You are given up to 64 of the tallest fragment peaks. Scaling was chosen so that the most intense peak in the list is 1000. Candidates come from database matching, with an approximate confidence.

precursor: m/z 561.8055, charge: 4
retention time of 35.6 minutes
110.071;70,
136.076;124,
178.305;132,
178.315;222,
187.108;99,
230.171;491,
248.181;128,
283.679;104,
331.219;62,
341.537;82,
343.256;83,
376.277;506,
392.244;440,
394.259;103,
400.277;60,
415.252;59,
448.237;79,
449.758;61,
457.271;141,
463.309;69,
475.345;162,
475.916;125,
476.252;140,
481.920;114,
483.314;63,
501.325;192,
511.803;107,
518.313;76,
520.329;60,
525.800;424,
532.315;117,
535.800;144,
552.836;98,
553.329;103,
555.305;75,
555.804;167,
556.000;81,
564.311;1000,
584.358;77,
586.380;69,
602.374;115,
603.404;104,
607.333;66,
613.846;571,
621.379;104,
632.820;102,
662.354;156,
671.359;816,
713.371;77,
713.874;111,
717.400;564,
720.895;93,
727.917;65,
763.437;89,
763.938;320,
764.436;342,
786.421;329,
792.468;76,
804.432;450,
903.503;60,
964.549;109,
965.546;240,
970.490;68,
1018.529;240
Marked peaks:
m/z 110.071: immonium H
m/z 187.108: internal-SV
m/z 230.171: cleaved tag
m/z 343.256: b1
m/z 376.277: y1
m/z 392.244: y4++
m/z 400.277: b2
m/z 449.758: y5++
m/z 483.314: b3-H2O
m/z 501.325: b3
m/z 535.800: y7++
m/z 555.305: y8-H2O++
m/z 555.804: y8-NH3++
m/z 564.311: y8++
m/z 584.358: b4-H2O
m/z 602.374: b4
m/z 613.846: y9++
m/z 662.354: y10-H2O++
m/z 671.359: y10++
m/z 717.400: b5
m/z 720.895: y11++
m/z 786.421: b6-H2O
m/z 804.432: b6
m/z 903.503: b7
m/z 1018.529: b8
ID: (tmt)-LGTTDSVDVGTADHNRK(tmt) (secure)
Elemental formula: C88[13C]8H160N26[15N]2O33
Precursor error: +0.8 ppm
Matched intensity: 59%
Backbone bonds with an ion: 13 of 16
Measured neutral mass: 2243.193 Da

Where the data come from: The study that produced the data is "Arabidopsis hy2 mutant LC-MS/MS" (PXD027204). The origin of the sample is Arabidopsis thaliana. Sample conditions: strain: Col-4; material: seedlings; genotype: wild type; medium: half-strength Murashige and Skoog, 1% sucrose, agar; fraction: 5. Digestion: trypsin. Run on Orbitrap Fusion Lumos, fragmented with HCD.